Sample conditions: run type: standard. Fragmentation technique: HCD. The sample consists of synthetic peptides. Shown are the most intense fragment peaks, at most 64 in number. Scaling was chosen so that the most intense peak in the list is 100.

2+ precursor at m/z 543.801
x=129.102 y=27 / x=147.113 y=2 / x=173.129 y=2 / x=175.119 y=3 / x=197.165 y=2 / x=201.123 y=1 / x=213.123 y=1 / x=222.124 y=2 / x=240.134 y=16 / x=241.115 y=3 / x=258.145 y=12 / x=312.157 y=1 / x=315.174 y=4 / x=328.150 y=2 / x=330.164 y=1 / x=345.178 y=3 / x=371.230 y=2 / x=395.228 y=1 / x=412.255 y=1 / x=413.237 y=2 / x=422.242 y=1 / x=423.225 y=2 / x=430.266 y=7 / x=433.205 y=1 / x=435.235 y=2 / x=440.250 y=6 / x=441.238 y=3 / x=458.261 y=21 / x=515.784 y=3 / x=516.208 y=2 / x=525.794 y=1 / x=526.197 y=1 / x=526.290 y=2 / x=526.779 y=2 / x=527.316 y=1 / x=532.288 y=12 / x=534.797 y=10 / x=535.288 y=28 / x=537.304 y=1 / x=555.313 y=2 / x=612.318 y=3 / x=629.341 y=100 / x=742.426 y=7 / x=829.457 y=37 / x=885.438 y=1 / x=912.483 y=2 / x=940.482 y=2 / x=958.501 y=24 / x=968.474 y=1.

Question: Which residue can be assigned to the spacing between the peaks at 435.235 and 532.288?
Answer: A residue mass of 97.053, that of proline (P), matches the observed gap of 97.053.

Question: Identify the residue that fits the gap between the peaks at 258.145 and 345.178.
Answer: The spacing of 87.033 matches serine (S), whose residue mass is 87.032.

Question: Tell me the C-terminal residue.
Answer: Arginine (R).

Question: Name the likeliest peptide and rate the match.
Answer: KESLPPPYR (0.99)

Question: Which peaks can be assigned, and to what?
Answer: 173.129: internal SL-CO; 175.119: y1; 201.123: internal SL; 240.134: b2-H2O; 241.115: b2-NH3; 258.145: b2; 312.157: internal ESL-H2O; 315.174: y5++; 328.150: b3-NH3; 330.164: internal ESL; 345.178: b3; 395.228: internal SLPP; 430.266: a4; 435.235: y3; 440.250: b4-H2O; 441.238: b4-NH3; 458.261: b4; 527.316: a5; 532.288: y4; 534.797: p-H2O++; 535.288: p-NH3++; 537.304: b5-H2O; 555.313: b5; 612.318: y5-NH3; 629.341: y5; 742.426: y6; 829.457: y7; 912.483: b8; 940.482: y8-H2O; 958.501: y8